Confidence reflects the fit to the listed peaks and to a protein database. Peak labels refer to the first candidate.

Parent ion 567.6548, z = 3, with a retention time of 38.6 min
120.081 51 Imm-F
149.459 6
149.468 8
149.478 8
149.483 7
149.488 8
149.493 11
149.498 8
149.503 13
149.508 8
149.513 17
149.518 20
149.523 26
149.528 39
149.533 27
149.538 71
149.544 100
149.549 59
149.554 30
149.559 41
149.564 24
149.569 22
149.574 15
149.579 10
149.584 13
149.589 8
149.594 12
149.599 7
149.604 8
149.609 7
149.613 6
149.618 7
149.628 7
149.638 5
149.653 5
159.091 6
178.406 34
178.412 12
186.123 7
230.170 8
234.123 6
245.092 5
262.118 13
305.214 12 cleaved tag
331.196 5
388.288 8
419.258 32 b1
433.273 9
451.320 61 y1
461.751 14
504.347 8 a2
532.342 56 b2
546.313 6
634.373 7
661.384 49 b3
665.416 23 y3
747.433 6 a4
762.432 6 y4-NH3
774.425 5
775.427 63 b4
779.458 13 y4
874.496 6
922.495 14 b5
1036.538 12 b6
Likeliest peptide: [TMTpro]-NLENFNVDK[TMTpro], probability 99%
Molecular formula: C63[13C]14H123N15[15N]4O23; Precursor error: +2.1 ppm; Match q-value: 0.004; Protein: Glycogen [starch] synthase, muscle (GYS1, P13807); Location: 223-231

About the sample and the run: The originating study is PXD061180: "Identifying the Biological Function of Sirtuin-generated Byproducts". Organism(s): Homo sapiens. Sample details: strain: HCT116; material: cell lysate; extract: soluble fraction after 48-58 °C heat gradient; multiplexed treatments: water control, O-acetyl-ADP-ribose, ADP-ribose, nicotinamide, NAD, AMP (1 mM each). The protease here was trypsin. The instrument was Orbitrap Fusion Lumos, and the fragmentation method was HCD.